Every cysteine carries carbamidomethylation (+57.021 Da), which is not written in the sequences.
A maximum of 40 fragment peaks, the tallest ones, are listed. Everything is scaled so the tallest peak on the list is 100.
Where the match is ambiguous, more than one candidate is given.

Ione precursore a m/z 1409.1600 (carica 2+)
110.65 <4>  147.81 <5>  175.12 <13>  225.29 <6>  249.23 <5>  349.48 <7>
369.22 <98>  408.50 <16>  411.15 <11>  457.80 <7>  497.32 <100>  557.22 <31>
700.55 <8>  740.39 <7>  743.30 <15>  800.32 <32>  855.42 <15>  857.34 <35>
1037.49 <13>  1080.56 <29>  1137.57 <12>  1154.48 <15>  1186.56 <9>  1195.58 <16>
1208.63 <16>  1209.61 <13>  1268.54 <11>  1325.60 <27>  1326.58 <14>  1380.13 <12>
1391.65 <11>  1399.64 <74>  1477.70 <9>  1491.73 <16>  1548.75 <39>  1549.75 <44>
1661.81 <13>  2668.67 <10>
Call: [Acetyl]-QGSDEWGGPAELGPGEAGPGWQDKPPR
Match probability: 0.90
Alternative assignments: none close
Chemical formula: C123H177N35O42; Calculated monoisotopic mass: 2816.2790 Da; Bond coverage: 10 of 26; Observed mass: 2816.305 Da
Fragment ions:
110.65 <4>(n/a)  147.81 <5>(n/a)  175.12 <13>(y1)  225.29 <6>(n/a)  249.23 <5>(n/a)  349.48 <7>(n/a)
369.22 <98>(y3)  408.50 <16>(n/a)  411.15 <11>(n/a)  457.80 <7>(n/a)  497.32 <100>(y4)  557.22 <31>(n/a)
700.55 <8>(n/a)  740.39 <7>(y6)  743.30 <15>(n/a)  800.32 <32>(n/a)  855.42 <15>(n/a)  857.34 <35>(n/a)
1037.49 <13>(n/a)  1080.56 <29>(y9)  1137.57 <12>(y10)  1154.48 <15>(n/a)  1186.56 <9>(n/a)  1195.58 <16>(n/a)
1208.63 <16>(y11)  1209.61 <13>(n/a)  1268.54 <11>(n/a)  1325.60 <27>(n/a)  1326.58 <14>(b13)  1380.13 <12>(n/a)
1391.65 <11>(n/a)  1399.64 <74>(n/a)  1477.70 <9>(n/a)  1491.73 <16>(y14)  1548.75 <39>(y15)  1549.75 <44>(y15 isotope)
1661.81 <13>(y16)  2668.67 <10>(n/a)

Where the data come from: Taxonomy: Homo sapiens. Proteins were proteolysed with trypsin. The technique used to fragment the peptides was HCD.